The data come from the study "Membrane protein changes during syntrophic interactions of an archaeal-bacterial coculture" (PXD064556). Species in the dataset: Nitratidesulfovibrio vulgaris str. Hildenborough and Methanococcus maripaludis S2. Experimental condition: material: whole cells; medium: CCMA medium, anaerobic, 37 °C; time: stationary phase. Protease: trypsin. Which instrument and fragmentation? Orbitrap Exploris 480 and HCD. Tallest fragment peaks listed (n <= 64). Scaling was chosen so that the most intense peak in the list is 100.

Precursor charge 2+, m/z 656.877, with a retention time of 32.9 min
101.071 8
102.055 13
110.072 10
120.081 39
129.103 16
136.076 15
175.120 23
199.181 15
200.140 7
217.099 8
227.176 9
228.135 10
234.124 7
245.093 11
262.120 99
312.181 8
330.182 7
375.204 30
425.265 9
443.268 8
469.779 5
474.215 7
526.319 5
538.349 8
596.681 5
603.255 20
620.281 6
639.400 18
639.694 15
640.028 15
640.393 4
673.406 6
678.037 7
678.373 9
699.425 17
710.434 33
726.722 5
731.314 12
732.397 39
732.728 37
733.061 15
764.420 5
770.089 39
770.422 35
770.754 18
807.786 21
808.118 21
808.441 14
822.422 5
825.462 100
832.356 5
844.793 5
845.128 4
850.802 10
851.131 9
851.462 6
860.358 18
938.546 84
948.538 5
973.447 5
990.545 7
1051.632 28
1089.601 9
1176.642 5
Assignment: FNIIDATLIHR
Conf.: 0.99
Chemical formula: C60H97N17O16; Calculated monoisotopic mass: 1311.7299 Da; Intensity explained: 52%; Protein's organism: Methanococcus maripaludis; Observed mass: 1311.739 Da; Residues whose order the peaks leave open: F1-N2
Marked peaks: Imm-H (110.072), Imm-F (120.081), y1 (175.120), internal II-CO (199.181), internal NI-CO (200.140), internal II (227.176), internal NI (228.135), a2 (234.124), b2-NH3 (245.093), b2 (262.120), y2 (312.181), b3 (375.204), y3 (425.265), y8 2+ (469.779), y9 2+ (526.319), y4 (538.349), y5 (639.400), y6 (710.434), y7-NH3 (808.441), y7 (825.462), y8 (938.546), y9 (1051.632)